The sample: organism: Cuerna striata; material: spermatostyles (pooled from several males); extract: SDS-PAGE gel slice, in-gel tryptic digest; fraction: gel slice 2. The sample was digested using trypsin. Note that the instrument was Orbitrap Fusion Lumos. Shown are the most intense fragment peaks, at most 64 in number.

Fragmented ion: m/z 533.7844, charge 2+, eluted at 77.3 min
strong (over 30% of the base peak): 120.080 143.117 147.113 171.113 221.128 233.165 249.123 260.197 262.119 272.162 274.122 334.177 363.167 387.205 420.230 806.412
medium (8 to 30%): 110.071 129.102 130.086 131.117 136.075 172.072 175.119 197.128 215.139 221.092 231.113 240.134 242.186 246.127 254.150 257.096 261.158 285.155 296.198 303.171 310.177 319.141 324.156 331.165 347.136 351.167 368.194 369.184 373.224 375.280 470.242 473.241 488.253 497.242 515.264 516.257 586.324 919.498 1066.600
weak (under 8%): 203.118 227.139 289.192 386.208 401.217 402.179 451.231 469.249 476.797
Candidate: FIGYLYYK (99%)
Mods: none | Mass error: +0.7 ppm | Matched intensity: 33% | Bonds covered: 6 of 7 | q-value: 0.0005 | Order taken from the database: G3-Y4
Ion assignments: immonium F at 120.080 | y(1)-18 at 129.102 | y(1)-17 at 130.086 | immonium Y at 136.075 | y(1) at 147.113 | a(2) at 233.165 | b(2) at 261.158 | y(4)-17^2+ at 285.155 | y(2) at 310.177 | IGY internal at 334.177 | y(3) at 473.241 | GYLY internal at 497.242 | y(4) at 586.324 | y(6) at 806.412 | y(7) at 919.498